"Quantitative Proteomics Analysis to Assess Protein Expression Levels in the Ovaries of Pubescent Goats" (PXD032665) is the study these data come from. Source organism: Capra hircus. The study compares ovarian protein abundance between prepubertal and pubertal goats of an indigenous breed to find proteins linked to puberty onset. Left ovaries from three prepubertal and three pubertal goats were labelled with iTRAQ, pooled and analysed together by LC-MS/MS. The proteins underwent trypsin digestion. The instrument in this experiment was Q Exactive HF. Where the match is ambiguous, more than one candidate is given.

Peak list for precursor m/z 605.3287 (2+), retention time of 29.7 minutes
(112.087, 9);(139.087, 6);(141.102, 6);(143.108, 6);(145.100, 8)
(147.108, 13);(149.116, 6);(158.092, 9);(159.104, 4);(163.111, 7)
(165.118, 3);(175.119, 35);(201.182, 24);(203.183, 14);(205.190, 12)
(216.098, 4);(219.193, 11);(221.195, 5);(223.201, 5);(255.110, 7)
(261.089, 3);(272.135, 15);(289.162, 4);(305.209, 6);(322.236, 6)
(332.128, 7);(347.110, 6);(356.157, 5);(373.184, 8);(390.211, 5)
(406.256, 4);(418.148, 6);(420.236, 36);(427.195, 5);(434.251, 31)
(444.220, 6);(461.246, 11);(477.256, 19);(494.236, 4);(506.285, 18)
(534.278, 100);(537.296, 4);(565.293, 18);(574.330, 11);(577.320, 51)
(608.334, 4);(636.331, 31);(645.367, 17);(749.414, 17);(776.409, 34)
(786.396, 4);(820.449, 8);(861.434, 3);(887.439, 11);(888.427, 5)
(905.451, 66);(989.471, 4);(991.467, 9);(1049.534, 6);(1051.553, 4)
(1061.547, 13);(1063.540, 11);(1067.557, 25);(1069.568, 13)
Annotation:
  175.119 y1 +R
  289.162 y2 +N
  390.211 y3 +T
  461.246 y4 +A
  574.330 y5 +L
  645.367 y6 +A
  776.409 y7 +M
  434.251 b1 +[iTRAQ8plex]-E
  565.293 b2 +M
  636.331 b3 +A
  749.414 b4 +L
  820.449 b5 +A
  158.092 y1-NH3
  272.135 y2-NH3
  373.184 y3-NH3
  444.220 y4-NH3
  406.256 a1
  537.296 a2
  608.334 a3
  112.087 R-NH3 immonium
  305.209 cleaved tag
Assignment: [iTRAQ8plex]-EMALATNR
Probability correct: 0.99
Calculated monoisotopic mass: 1208.6490 Da